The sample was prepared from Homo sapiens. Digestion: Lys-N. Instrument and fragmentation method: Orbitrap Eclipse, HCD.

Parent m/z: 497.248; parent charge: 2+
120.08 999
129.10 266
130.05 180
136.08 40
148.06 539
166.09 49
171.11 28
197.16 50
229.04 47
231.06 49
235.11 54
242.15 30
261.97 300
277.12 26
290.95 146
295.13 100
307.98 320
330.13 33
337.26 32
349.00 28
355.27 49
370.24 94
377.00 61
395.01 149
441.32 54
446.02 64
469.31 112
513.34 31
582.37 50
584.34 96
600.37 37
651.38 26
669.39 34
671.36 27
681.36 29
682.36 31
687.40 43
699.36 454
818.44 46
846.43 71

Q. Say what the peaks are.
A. 120.08 F immonium; 130.05 y1-H2O; 148.06 y1; 171.11 internal GL; 231.06 internal DD; 242.15 internal AGL; 277.12 y2-H2O; 295.13 y2; 330.13 internal VDD; 370.24 b4; 441.32 a5; 469.31 b5; 584.34 b6; 681.36 b7-H2O; 699.36 b7; 818.44 a8; 846.43 b8

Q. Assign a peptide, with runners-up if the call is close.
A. KAGLVDDFE (0.99)